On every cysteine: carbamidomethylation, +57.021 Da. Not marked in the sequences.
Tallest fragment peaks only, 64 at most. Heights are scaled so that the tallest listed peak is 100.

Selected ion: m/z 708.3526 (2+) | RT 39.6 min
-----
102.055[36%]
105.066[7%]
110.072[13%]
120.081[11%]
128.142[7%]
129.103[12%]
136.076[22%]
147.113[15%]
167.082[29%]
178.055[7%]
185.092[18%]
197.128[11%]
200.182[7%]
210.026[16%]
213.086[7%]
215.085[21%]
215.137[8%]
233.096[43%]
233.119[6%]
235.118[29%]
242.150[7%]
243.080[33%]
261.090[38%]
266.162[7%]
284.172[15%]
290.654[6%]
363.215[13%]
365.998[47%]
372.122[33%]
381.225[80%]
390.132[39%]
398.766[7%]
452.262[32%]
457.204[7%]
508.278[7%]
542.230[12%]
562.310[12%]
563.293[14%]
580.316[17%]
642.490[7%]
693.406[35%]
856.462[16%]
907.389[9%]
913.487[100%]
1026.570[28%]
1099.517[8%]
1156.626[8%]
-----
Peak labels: y1 = 147.113; y2 = 284.172; y3 = 381.225; y4 = 452.262; y5 = 580.316; y6 = 693.406; y7 = 856.462; y8 = 913.487; y9 = 1026.570; b2 = 261.090; b3 = 390.132; y1-H2O = 129.103; y2-H2O = 266.162; y3-H2O = 363.215; y5-NH3 = 563.293; b2-H2O = 243.080; b3-H2O = 372.122; b5-H2O = 542.230; a1 = 102.055; a2 = 233.096; PH internal = 235.118; IQ internal = 242.150; imm H = 110.072; imm Y = 136.076
Leading candidate: EMEIGYIQAPHK (high)
PTMs: none
Chemical formula: C63H98N16O19S
Error: -0.6 ppm
Bonds covered: 10 of 11
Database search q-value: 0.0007
Protein match: Protein-arginine deiminase type-4 (PADI4, Q9UM07)
Location: 351-362
Neutral mass: 1414.691 Da

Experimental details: Digestion of the proteins employed trypsin. Setup: Q Exactive, HCD.